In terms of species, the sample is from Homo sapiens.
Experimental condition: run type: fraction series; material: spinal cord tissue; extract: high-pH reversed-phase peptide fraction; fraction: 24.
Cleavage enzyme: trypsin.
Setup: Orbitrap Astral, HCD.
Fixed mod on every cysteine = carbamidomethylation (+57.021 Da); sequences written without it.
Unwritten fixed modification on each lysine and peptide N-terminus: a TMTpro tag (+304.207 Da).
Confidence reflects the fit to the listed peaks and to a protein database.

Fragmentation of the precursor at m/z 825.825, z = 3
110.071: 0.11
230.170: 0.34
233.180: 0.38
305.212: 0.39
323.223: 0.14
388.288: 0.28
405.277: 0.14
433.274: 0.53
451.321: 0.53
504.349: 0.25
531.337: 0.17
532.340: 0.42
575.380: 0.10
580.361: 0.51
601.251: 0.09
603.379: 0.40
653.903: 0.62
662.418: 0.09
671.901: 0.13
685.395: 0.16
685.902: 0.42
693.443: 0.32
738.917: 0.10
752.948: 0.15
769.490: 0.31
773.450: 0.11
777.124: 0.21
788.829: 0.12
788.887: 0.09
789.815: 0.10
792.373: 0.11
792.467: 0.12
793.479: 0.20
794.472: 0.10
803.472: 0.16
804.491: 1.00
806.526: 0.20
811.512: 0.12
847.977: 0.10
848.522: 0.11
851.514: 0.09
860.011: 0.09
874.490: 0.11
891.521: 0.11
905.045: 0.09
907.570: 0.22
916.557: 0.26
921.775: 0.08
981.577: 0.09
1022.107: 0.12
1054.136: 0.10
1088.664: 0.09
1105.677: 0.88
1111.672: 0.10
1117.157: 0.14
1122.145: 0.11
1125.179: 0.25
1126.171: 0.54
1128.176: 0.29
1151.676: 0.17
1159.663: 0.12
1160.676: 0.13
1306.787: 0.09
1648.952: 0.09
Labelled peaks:
804.491  p-CH4SO+++
1105.677  y7+
451.321  y1+
433.274  b1+
580.361  y2+
532.340  b2+
685.902  b7++
603.379  b3+
305.212  tag ion
693.443  y3+
769.490  y8++
504.349  a2+
907.570  y5+
806.526  y4+
405.277  a1+
1022.107  y13++
811.512  y9-NH3++
773.450  b5-CH4SO+
874.490  b6-CH4SO+
575.380  a3+
1088.664  y7-NH3+
1306.787  b7-CH4SO+
Shortlist:
* QVASM[+15.9949]TKPTTIIEK, probability 99%
Mods: oxidation on M5 | Intensity explained: 51% | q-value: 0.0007 | Species: Homo sapiens | Measured neutral mass: 2474.453 Da | Order not fixed by the main ion series: S4-T6, P8-T9